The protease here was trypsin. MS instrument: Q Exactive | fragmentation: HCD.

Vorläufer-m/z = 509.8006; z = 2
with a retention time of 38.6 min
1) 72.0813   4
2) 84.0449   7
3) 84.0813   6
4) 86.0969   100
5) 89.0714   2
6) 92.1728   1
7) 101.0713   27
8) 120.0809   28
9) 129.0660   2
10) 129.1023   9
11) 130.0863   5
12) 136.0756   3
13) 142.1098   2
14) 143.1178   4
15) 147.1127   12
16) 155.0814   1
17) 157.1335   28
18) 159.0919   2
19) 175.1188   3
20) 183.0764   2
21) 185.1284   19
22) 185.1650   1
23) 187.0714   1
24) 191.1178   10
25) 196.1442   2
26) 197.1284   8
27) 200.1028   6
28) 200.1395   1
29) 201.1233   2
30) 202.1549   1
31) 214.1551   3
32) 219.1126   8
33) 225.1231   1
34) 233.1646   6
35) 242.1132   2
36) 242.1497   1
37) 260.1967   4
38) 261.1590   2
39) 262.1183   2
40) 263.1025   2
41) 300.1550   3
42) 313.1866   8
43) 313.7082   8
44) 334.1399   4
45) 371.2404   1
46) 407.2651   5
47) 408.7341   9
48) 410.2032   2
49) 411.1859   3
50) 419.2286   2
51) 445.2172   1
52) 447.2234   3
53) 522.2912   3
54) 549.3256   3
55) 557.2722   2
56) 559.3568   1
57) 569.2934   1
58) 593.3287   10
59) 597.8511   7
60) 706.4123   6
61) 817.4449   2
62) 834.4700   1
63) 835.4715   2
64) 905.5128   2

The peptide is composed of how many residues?
9 residues long.

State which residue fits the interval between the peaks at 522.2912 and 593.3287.
Here the gap is 71.0375, a match for alanine (A) with its residue mass of 71.0371.

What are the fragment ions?
86.0969 (L/I immonium), 120.0809 (F immonium), 157.1335 (a2), 101.0713 (Q immonium), 185.1284 (b2), 147.1127 (y1), 593.3287 (y5), 408.7341 (y7-H2O^2), 129.1023 (y1-H2O), 313.1866 (b3), 84.0449 (Q-NH3 immonium), 84.0813 (K-NH3 immonium), 706.4123 (y6), 200.1028 (int AQ), 233.1646 (int FI-CO), 130.0863 (y1-NH3), 407.2651 (y3), 260.1967 (y2), 334.1399 (int ADF), 214.1551 (int QI-CO), 522.2912 (y4), 447.2234 (int IADF), 300.1550 (int IAD), 817.4449 (y7-NH3), 261.1590 (int FI), 263.1025 (int DF), 905.5128 (y8), 834.4700 (y7), 187.0714 (int AD), 242.1497 (int QI)

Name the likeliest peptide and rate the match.
  LAQIADFIK 99%